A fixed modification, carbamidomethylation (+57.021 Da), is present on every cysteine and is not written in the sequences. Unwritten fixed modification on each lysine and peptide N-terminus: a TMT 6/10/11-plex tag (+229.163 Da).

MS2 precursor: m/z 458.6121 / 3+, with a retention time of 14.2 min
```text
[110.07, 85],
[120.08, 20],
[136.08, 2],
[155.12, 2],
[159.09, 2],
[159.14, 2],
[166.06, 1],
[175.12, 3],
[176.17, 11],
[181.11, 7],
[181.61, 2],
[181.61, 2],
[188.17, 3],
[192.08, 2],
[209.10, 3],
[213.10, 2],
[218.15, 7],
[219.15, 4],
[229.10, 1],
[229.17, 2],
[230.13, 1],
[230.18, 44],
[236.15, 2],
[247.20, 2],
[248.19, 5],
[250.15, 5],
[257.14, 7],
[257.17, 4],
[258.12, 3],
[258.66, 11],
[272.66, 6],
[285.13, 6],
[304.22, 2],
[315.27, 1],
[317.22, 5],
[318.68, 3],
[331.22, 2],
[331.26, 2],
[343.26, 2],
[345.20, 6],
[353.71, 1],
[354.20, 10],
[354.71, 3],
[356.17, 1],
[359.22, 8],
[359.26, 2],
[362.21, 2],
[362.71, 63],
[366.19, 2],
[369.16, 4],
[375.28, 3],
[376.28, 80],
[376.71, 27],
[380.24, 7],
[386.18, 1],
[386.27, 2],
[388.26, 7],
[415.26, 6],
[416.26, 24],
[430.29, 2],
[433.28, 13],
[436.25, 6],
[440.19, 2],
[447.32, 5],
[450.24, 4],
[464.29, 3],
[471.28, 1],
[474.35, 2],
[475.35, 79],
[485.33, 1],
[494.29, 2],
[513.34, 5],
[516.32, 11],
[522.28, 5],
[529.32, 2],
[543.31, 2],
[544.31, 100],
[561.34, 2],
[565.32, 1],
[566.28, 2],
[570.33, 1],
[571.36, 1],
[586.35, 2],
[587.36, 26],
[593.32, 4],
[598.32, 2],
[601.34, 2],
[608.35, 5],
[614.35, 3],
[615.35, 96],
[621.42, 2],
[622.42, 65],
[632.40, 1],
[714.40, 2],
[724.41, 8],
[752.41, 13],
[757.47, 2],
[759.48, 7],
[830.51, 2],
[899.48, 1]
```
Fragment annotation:
376.28	y1 +K
475.35	y2 +V
622.42	y3 +F
759.48	y4 +H
380.24	y4^2
830.51	y5 +A
416.26	b1 +W
544.31	b2 +Q
615.35	b3 +A
752.41	b4 +H
376.71	b4^2
899.48	b5 +F
450.24	b5^2
359.26	y1-NH3
471.28	y6-NH3^2
598.32	b3-NH3
388.26	a1
516.32	a2
587.36	a3
724.41	a4
181.11	internal AH-CO
209.10	internal AH
257.14	internal HF-CO
285.13	internal HF
356.17	internal AHF
110.07	Imm-H
120.08	Imm-F
159.09	Imm-W
Sequence: WQAHFVK
Match confidence: 0.99
Formula: C61[13C]8H102N14[15N]2O13
Mass error: +9.0 ppm
Backbone bonds with an ion: 6 of 6
Protein match: Phosphoenolpyruvate carboxykinase (ATP) (pckA, Q8X733)
Location: 143-149
Observed mass: 1372.814 Da

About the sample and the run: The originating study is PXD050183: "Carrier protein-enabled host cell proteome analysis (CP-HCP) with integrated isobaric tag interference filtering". This one is from Escherichia coli. The study tests how a high-abundance recombinant protein (BSA) interferes with quantification of E. coli host cell proteins in TMT-multiplexed carrier-proteome experiments. It compares MS2 and MS3 (SPS with real-time search) acquisition methods and introduces an interference detection channel to flag co-isolation and co-fragmentation. Recorded for this sample: strain: DH5-alpha; material: cell lysate digest; medium: LB broth. Protease: trypsin. These are HCD spectra acquired on Orbitrap Fusion.